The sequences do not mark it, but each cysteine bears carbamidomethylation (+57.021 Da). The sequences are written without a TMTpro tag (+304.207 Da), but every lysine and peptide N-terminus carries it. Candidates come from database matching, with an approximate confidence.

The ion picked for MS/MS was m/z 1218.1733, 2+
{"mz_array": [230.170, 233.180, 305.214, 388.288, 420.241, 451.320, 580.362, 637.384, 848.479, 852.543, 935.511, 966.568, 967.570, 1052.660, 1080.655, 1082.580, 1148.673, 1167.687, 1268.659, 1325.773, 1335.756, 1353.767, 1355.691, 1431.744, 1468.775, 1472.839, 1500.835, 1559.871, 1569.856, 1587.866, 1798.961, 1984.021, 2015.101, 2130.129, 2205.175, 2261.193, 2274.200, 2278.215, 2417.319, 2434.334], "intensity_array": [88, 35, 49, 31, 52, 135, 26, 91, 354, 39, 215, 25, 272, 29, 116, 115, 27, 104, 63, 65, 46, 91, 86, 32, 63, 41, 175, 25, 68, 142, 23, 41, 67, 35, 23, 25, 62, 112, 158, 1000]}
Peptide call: DKDISWFSPNGEK (prob. 0.99)
Modified residues: only the fixed ones
Precursor error: +0.3 ppm
Intensity explained: 59%
Order not fixed by the main ion series: P9-N10
Interpreted peaks:
305.214  tag ion
420.241  b1
451.320  y1
580.362  y2
637.384  y3
848.479  y5
852.543  b2
935.511  y6
967.570  b3
1052.660  a4
1080.655  b4
1082.580  y7
1167.687  b5
1268.659  y8
1325.773  a6
1335.756  b6-H2O
1353.767  b6
1355.691  y9
1468.775  y10
1472.839  a7
1500.835  b7
1559.871  a8
1569.856  b8-H2O
1587.866  b8
1798.961  b10

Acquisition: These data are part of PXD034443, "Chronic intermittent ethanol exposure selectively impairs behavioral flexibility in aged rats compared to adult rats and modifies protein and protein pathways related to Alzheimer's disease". The sample was sourced from Rattus norvegicus. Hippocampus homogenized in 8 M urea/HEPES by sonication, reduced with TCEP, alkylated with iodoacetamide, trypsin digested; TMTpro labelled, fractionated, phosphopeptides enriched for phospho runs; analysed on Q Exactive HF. The peptides result from digestion with trypsin. The measurements were made on Q Exactive HF.